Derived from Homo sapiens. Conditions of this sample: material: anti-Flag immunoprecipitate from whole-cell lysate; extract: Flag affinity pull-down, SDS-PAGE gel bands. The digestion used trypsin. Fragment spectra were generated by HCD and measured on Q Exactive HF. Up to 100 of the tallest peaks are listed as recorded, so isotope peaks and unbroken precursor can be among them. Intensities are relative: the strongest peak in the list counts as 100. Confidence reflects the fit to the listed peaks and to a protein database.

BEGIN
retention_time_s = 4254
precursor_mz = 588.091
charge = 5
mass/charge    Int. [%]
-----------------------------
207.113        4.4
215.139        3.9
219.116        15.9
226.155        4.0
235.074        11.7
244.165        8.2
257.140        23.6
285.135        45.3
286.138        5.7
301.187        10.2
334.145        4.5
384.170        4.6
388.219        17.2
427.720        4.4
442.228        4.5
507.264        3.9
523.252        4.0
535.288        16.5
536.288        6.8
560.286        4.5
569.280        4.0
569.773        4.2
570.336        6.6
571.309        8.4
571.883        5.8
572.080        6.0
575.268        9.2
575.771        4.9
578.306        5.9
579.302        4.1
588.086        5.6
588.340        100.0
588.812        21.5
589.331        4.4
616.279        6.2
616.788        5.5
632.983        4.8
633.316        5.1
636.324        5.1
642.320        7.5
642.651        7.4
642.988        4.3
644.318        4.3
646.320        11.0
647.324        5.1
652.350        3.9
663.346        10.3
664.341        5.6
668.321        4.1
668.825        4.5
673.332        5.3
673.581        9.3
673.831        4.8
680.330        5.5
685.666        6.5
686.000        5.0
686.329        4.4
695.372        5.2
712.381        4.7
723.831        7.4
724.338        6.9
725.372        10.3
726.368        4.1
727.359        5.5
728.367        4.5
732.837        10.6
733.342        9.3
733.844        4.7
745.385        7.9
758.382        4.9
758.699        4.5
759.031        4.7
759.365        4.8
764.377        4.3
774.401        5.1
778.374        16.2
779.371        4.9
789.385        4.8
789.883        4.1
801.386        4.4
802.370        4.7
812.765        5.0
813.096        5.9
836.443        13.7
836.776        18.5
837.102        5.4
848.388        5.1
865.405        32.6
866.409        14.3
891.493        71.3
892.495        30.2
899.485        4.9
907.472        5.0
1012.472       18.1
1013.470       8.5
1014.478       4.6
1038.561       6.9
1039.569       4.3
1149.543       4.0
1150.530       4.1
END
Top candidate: M(+15.99)VHFLTHYADKIESVHFSDQFSGPK - very strong
Modifications: oxidation on M1; Elemental formula: C134H194N34O39S; Monoisotopic mass: 2935.3963 Da; Bonds covered: 17 of 24; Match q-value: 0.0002; Organism: Homo sapiens
Annotated peaks:
215.139: int. LT
219.116: a2
226.155: y2-H2O
244.165: y2
257.140: int. HF-CO
285.135: int. HF
286.138: int. HF isotope
301.187: y3
384.170: b3
388.219: y4
523.252: b8²⁺
535.288: y5
536.288: y5 isotope
569.280: y15³⁺
575.268: y10²⁺
575.771: y10²⁺ isotope
588.086: prec⁵⁺
616.279: b10²⁺
642.320: b16³⁺
642.651: b16³⁺ isotope
642.988: b16³⁺ 2nd isotope
644.318: b5
646.320: y6-NH3
647.324: y6-NH3 isotope
663.346: y6
668.321: y12²⁺
668.825: y12²⁺ isotope
680.330: b11²⁺
685.666: y18³⁺
686.000: y18³⁺ isotope
686.329: y18³⁺ 2nd isotope
723.831: y13-H2O²⁺
724.338: y13-H2O²⁺ isotope
727.359: b6-H2O
728.367: b6-H2O isotope
732.837: y13²⁺
733.342: y13²⁺ isotope
733.844: y13²⁺ 2nd isotope
758.699: b19³⁺
759.031: b19³⁺ isotope
759.365: b19³⁺ 2nd isotope
778.374: y7
779.371: y7 isotope
789.385: y14²⁺
789.883: y14²⁺ isotope
801.386: b13²⁺
848.388: y8-NH3
865.405: y8
866.409: y8 isotope
1012.472: y9
1013.470: y9 isotope
1014.478: y9 2nd isotope
1149.543: y10